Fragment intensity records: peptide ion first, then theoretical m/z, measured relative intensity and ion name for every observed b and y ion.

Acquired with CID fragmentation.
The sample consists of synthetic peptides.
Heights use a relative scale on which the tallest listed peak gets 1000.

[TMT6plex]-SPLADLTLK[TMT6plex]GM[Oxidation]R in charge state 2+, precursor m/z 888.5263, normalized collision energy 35
(317.202, 190) <b1>
(379.176, 30) <y3>
(414.255, 20) <b2>
(475.786, 10) <y6 2+>
(527.339, 80) <b3>
(532.328, 80) <y7 2+>
(589.842, 10) <y8 2+>
(598.376, 90) <b4>
(681.902, 10) <y10 2+>
(699.442, 80) <b9 2+>
(713.403, 1000) <b5>
(727.953, 10) <b10 2+>
(730.429, 300) <y11 2+>
(736.434, 50) <y4>
(801.470, 50) <b11 2+>
(826.487, 310) <b6>
(849.518, 70) <y5>
(927.535, 40) <b7>
(950.565, 50) <y6>
(1040.619, 40) <b8>
(1063.650, 510) <y7>
(1178.677, 60) <y8>
(1249.714, 40) <y9>
(1397.877, 60) <b9>
(1454.898, 20) <b10>
(1459.850, 210) <y11>
(1601.934, 40) <b11>

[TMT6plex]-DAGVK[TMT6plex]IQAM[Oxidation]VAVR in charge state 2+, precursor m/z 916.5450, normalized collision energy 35
(345.224, 80) <y3>
(416.234, 20) <b2>
(473.256, 50) <b3>
(572.324, 70) <b4>
(621.385, 20) <b8 2+>
(662.365, 30) <y6>
(680.421, 20) <y10 2+>
(694.902, 20) <b9 2+>
(708.932, 50) <y11 2+>
(744.450, 1000) <y12 2+>
(779.955, 30) <b11 2+>
(790.424, 40) <y7>
(829.489, 120) <b12 2+>
(903.508, 30) <y8>
(929.582, 40) <b5>
(1042.666, 60) <b6>
(1170.725, 40) <b7>
(1241.762, 20) <b8>
(1260.766, 50) <y9>
(1359.834, 10) <y10>
(1388.797, 10) <b9>
(1416.856, 40) <y11>
(1487.893, 80) <y12>
(1558.903, 20) <b11>
(1657.971, 80) <b12>

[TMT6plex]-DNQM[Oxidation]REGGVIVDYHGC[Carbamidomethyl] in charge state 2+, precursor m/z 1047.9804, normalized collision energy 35
(345.197, 286) <b1>
(373.129, 143) <y3>
(536.192, 857) <y4>
(651.219, 286) <y5>
(750.288, 286) <y6>
(780.388, 1000) <b12 2+>
(861.920, 286) <b13 2+>
(863.372, 286) <y7>
(875.885, 428) <y15 2+>
(930.449, 714) <b14 2+>
(958.960, 571) <b15 2+>
(1019.461, 286) <y9>
(1076.483, 286) <y10>
(1345.673, 143) <b10>
(1444.742, 286) <b11>
(1559.769, 1000) <b12>
(1750.764, 143) <y15>

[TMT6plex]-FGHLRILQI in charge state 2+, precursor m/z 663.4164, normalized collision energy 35
(260.160, 10) <y2>
(342.705, 10) <b4 2+>
(377.239, 140) <b1>
(378.261, 100) <y6 2+>
(420.756, 180) <b5 2+>
(434.260, 60) <b2>
(475.301, 20) <y8 2+>
(477.298, 80) <b6 2+>
(486.329, 20) <y4>
(533.840, 320) <b7 2+>
(571.319, 110) <b3>
(597.869, 1000) <b8 2+>
(642.430, 190) <y5>
(684.403, 40) <b4>
(755.514, 60) <y6>
(840.504, 20) <b5>
(892.573, 50) <y7>
(949.594, 190) <y8>
(953.588, 20) <b6>
(1066.672, 70) <b7>

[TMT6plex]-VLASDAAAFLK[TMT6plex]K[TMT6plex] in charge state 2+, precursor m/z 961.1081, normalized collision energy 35
(329.239, 230) <b1>
(376.276, 180) <y1>
(442.323, 300) <b2>
(513.360, 230) <b3>
(568.384, 40) <y6 2+>
(600.392, 110) <b4>
(603.902, 330) <y7 2+>
(661.416, 30) <y8 2+>
(704.932, 30) <y9 2+>
(715.419, 1000) <b5>
(733.534, 400) <y2>
(740.450, 80) <y10 2+>
(773.474, 210) <b11 2+>
(786.456, 320) <b6>
(796.992, 120) <y11 2+>
(846.618, 350) <y3>
(857.493, 400) <b7>
(928.530, 550) <b8>
(993.686, 390) <y4>
(1064.723, 400) <y5>
(1075.599, 200) <b9>
(1135.760, 300) <y6>
(1188.683, 150) <b10>
(1206.797, 880) <y7>
(1321.824, 150) <y8>
(1408.856, 300) <y9>
(1479.894, 240) <y10>
(1545.940, 140) <b11>
(1592.978, 270) <y11>

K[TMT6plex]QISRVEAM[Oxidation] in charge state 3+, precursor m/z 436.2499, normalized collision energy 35
(166.053, 240) <y1>
(237.090, 240) <y2>
(243.666, 180) <b2 2+>
(300.208, 140) <b3 2+>
(343.724, 80) <b4 2+>
(354.671, 80) <y6 2+>
(366.133, 50) <y3>
(411.213, 370) <y7 2+>
(421.774, 280) <b5 2+>
(465.201, 40) <y4>
(471.308, 160) <b6 2+>
(475.242, 20) <y8 2+>
(486.324, 540) <b2>
(535.830, 690) <b7 2+>
(571.348, 1000) <b8 2+>
(599.408, 30) <b3>
(621.302, 60) <y5>
(708.334, 440) <y6>
(821.419, 200) <y7>

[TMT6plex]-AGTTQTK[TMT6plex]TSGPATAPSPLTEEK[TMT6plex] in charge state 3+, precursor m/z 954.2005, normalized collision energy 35
(301.207, 20) <b1>
(358.229, 10) <b2>
(376.276, 90) <y1>
(459.276, 20) <b3>
(473.276, 40) <y6 2+>
(505.318, 100) <y2>
(560.324, 20) <b4>
(565.319, 40) <y8 2+>
(573.848, 80) <b7 2+>
(600.837, 20) <y9 2+>
(624.372, 90) <b8 2+>
(634.361, 60) <y3>
(667.888, 150) <b9 2+>
(688.383, 30) <b5>
(696.398, 250) <b10 2+>
(735.409, 140) <y4>
(744.925, 30) <b11 2+>
(763.917, 20) <y13 2+>
(780.443, 350) <b12 2+>
(789.430, 40) <b6>
(830.967, 450) <b13 2+>
(848.493, 50) <y5>
(857.957, 440) <y15 2+>
(866.486, 810) <b14 2+>
(915.012, 30) <b15 2+>
(945.545, 150) <y6>
(958.528, 20) <b16 2+>
(1032.578, 80) <y7>
(1036.586, 50) <y16 2+>
(1063.597, 60) <b18 2+>
(1087.109, 60) <y17 2+>
(1114.120, 30) <b19 2+>
(1129.630, 1000) <y8>
(1146.688, 20) <b7>
(1151.139, 40) <y18 2+>
(1178.642, 100) <b20 2+>
(1200.667, 200) <y9>
(1201.663, 150) <y19 2+>
(1243.163, 140) <b21 2+>
(1247.736, 30) <b8>
(1252.186, 40) <y20 2+>
(1280.697, 120) <y21 2+>
(1301.715, 120) <y10>
(1334.768, 60) <b9>
(1372.752, 20) <y11>
(1391.789, 70) <b10>
(1469.805, 70) <y12>
(1526.826, 70) <y13>
(1559.879, 30) <b12>
(1613.858, 50) <y14>
(1660.927, 40) <b13>
(1714.906, 30) <y15>
(1731.964, 80) <b14>